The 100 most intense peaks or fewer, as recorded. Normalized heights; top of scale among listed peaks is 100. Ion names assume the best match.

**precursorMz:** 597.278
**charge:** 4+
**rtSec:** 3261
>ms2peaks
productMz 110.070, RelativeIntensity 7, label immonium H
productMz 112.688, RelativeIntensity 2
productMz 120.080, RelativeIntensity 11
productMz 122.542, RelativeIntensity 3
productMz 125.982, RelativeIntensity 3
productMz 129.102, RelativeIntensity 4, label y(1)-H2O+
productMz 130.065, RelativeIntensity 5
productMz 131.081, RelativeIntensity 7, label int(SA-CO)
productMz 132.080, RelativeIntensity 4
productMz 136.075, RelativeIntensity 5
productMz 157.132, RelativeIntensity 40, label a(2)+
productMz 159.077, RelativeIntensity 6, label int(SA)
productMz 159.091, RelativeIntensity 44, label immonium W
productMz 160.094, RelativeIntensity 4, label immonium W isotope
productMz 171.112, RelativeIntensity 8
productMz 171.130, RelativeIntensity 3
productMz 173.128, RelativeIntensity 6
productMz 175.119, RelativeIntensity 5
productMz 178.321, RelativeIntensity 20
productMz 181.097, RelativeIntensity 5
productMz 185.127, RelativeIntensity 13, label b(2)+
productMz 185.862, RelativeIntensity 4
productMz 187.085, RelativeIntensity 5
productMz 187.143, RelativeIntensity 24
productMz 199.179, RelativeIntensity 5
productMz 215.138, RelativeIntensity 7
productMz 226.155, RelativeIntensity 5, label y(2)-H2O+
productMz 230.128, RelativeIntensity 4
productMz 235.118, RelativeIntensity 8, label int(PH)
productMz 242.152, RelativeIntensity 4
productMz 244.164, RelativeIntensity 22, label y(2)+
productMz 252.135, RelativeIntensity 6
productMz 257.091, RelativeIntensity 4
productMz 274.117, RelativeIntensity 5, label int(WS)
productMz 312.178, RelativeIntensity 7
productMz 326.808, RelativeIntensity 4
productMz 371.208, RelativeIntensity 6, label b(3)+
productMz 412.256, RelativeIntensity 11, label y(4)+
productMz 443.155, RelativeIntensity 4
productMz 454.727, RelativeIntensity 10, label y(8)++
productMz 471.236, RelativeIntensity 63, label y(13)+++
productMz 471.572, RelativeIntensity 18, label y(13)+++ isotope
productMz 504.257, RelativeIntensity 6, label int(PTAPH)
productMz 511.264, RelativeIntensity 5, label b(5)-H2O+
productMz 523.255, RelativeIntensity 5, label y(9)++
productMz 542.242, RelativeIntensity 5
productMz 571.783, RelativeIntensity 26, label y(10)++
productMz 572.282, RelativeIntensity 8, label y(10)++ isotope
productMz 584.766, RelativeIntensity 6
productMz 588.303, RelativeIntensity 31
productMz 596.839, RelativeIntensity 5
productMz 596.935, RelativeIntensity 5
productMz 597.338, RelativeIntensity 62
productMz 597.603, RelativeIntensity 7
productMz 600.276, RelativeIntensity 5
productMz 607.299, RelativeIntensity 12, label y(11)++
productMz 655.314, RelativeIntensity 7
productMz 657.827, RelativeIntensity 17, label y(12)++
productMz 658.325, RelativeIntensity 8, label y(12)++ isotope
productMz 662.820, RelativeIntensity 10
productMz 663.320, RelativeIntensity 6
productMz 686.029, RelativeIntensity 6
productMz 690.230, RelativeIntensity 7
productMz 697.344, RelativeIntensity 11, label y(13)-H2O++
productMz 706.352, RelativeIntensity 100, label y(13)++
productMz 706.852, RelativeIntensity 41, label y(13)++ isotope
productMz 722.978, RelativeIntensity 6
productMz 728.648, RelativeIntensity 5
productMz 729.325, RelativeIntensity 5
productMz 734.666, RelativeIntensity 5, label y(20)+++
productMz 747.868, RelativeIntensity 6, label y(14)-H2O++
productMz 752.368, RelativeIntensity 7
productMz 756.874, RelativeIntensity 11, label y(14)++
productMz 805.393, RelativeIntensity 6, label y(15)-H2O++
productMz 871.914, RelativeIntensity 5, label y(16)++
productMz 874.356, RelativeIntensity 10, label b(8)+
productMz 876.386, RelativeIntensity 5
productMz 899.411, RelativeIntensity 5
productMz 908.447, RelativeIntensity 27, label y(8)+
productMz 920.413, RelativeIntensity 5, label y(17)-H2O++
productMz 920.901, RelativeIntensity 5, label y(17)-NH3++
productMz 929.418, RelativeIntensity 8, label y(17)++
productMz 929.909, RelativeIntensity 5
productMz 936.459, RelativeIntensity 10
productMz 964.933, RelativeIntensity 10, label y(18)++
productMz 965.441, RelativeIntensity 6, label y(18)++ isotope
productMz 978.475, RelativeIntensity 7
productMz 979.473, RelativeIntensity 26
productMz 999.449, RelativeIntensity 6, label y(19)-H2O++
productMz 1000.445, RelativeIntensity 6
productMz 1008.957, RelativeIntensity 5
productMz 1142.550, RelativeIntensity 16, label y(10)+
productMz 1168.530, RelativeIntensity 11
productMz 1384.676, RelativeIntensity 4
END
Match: ALWSADDDTPTAPHPMHMPAPK, confident
Modified residues: none | Monoisotopic mass: 2385.0882 Da | Matched intensity: 60% | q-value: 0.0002 | Neutral mass: 2385.083 Da | Specificity: one end was not made by the enzyme | Order taken from the database: A1-L2, P15-M18, P19-A20, P21-K22

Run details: The study covers Yarrowia lipolytica and Rhodotorula toruloides. The peptides result from digestion with trypsin. Ions fragmented via HCD.